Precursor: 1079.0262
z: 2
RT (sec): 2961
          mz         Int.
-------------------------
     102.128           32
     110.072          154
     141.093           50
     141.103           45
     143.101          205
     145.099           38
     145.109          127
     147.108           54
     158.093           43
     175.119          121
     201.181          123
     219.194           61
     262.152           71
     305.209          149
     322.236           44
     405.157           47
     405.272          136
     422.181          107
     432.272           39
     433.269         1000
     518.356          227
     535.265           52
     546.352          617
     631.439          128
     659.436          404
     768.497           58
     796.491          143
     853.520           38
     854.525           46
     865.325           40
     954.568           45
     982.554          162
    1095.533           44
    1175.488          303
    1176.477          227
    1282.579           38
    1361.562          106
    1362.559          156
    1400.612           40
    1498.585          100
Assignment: [iTRAQ8plex]-QLLHGEPNVSY[Phospho]IC[Carbamidomethyl]SR
Match confidence: low
Other possibilities: [iTRAQ8plex]-QLLHGEPNVS[Phospho]YIC[Carbamidomethyl]SR - low
What each peak is for the leading candidate:
175.12: y(1)
262.15: y(2)
422.18: y(3)
535.27: y(4)
865.33: y(6)
1175.49: y(9)
1361.56: y(11)
1498.59: y(12)
433.27: b(1)
546.35: b(2)
659.44: b(3)
796.49: b(4)
853.52: b(5)
982.55: b(6)
158.09: y(1)-NH3
405.16: y(3)-NH3
405.27: a(1)
518.36: a(2)
631.44: a(3)
768.50: a(4)
954.57: a(6)
110.07: immonium H
1362.56: y(11) 13C

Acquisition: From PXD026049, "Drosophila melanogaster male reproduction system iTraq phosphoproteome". Material from Drosophila melanogaster was analysed. Digest: trypsin. Spectra from Q Exactive HF, fragmentation method HCD.